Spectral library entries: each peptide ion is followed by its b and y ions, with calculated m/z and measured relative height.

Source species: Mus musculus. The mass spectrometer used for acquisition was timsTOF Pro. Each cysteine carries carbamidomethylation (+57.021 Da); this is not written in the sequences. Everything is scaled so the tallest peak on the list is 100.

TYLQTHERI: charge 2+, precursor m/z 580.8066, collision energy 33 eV
{378.202, 22} [b3], {417.246, 50} [y3], {506.261, 14} [b4], {554.305, 56} [y4], {607.309, 28} [b5], {655.352, 81} [y5],
{744.367, 4} [b6], {783.411, 100} [y6], {896.495, 68} [y7], {1059.558, 36} [y8]

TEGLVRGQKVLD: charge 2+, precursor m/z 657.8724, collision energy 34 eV
{500.271, 35} [b5], {656.373, 30} [b6], {659.372, 45} [y6], {713.394, 27} [b7], {815.473, 100} [y7], {841.453, 48} [b8],
{969.548, 56} [b9], {1068.616, 61} [b10], {1084.647, 44} [y10]

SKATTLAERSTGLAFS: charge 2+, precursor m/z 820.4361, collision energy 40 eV
{324.155, 87} [y3], {388.219, 48} [b4], {489.267, 53} [b5], {494.261, 51} [y5], {595.309, 71} [y6], {602.351, 40} [b6],
{673.388, 100} [b7], {802.430, 78} [b8], {838.442, 49} [y8], {958.532, 90} [b9], {967.484, 56} [y9], {1038.521, 33} [y10],
{1045.564, 39} [b10]

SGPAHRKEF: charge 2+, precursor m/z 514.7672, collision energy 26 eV
{313.151, 42} [b4], {423.224, 100} [y3], {450.210, 29} [b5], {579.325, 85} [y4], {606.311, 98} [b6], {716.384, 60} [y5],
{734.406, 43} [b7], {787.421, 60} [y6], {863.448, 33} [b8], {884.474, 75} [y7]

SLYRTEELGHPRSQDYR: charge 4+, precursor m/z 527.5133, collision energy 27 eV
{338.182, 100} [y2], {440.214, 57} [b7^2+], {461.230, 75} [y7^2+], {520.288, 30} [b4], {529.760, 44} [y8^2+], {558.271, 50} [y9^2+],
{593.796, 26} [b10^2+], {614.813, 48} [y10^2+], {621.336, 33} [b5], {668.300, 47} [y5], {679.334, 53} [y11^2+], {743.855, 35} [y12^2+],
{750.378, 42} [b6], {794.379, 34} [y13^2+], {824.401, 26} [y6], {879.421, 31} [b7], {1049.526, 26} [b9]

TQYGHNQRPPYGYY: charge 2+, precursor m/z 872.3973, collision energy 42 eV
{393.177, 30} [b3], {402.166, 41} [y3], {450.198, 100} [b4], {587.257, 57} [b5], {662.282, 67} [y5], {701.300, 21} [b6],
{759.335, 37} [y6], {829.359, 47} [b7], {915.436, 28} [y7], {985.460, 55} [b8], {1043.495, 13} [y8]

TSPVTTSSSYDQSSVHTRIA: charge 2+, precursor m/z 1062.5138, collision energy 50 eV
{359.240, 100} [y3], {385.208, 35} [b4], {460.288, 92} [y4], {486.256, 64} [b5], {783.447, 27} [y7], {870.479, 61} [y8]

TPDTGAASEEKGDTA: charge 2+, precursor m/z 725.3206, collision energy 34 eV
{314.135, 89} [b3], {415.182, 67} [b4], {472.204, 76} [b5], {491.246, 59} [y5], {543.241, 86} [b6], {614.278, 12} [b7],
{620.289, 54} [y6], {701.310, 39} [b8], {749.331, 100} [y7], {830.353, 79} [b9], {836.363, 69} [y8], {907.400, 89} [y9],
{959.395, 38} [b10], {978.437, 56} [y10], {1035.459, 36} [y11]